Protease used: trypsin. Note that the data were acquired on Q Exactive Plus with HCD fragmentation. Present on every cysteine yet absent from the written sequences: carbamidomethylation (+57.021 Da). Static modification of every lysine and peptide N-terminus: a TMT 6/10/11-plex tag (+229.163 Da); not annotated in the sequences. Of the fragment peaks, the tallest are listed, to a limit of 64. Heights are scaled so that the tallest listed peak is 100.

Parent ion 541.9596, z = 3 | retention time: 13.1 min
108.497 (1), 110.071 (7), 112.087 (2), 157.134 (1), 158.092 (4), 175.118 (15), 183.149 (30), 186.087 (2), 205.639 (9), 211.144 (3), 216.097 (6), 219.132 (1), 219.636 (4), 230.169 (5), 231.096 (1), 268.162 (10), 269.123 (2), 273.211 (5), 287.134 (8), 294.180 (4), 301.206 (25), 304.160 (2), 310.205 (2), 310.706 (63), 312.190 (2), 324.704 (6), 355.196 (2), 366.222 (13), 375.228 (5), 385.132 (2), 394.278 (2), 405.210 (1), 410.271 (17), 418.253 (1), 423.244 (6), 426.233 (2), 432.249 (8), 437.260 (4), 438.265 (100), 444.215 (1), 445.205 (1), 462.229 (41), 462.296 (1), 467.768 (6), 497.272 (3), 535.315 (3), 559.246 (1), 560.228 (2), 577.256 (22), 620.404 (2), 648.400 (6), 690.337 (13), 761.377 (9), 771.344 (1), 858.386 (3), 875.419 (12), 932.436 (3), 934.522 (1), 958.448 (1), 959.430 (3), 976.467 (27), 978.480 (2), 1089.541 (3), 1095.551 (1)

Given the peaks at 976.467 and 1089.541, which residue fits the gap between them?
A residue mass of 113.084, that of leucine or isoleucine (L/I), matches the observed gap of 113.074.

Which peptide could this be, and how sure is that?
  AHPITNAIDGTER - 99%

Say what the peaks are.
175.118 (y1), 304.160 (y2), 405.210 (y3), 462.229 (y4), 577.256 (y5), 690.337 (y6), 761.377 (y7), 875.419 (y8), 976.467 (y9), 1089.541 (y10), 301.206 (b1), 438.265 (b2), 219.636 (b2(2+)), 535.315 (b3), 268.162 (b3(2+)), 648.400 (b4), 324.704 (b4(2+)), 375.228 (b5(2+)), 432.249 (b6(2+)), 934.522 (b7), 467.768 (b7(2+)), 158.092 (y1-17), 287.134 (y2-17), 444.215 (y4-18), 445.205 (y4-17), 559.246 (y5-18), 560.228 (y5-17), 858.386 (y8-17), 958.448 (y9-18), 959.430 (y9-17), 366.222 (b5-18(2+)), 423.244 (b6-18(2+)), 273.211 (a1), 410.271 (a2), 620.404 (a4), 183.149 (int(PI-28)), 186.087 (int(NA)), 211.144 (int(PI)), 216.097 (int(TN)), 231.096 (int(TE)), 294.180 (int(PIT-18)), 312.190 (int(PIT)), 426.233 (int(PITN)), 497.272 (int(PITNA)), 110.071 (imm. H), 112.087 (imm. R-17), 230.169 (cleaved tag)

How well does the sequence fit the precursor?
The expected m/z is 541.9599, making the error -0.6 ppm.

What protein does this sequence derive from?
Laminin subunit alpha-5 (LAMA5, A0A8V0ZTP1), residues 111 to 123 (shared; other genes: 1).

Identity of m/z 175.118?
At m/z 175.118 the ion is y1, which denotes the last residue (R), charge 1+.

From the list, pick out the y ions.
y1, y2, y3, y4, y5, y6, y7, y8, y9 and y10.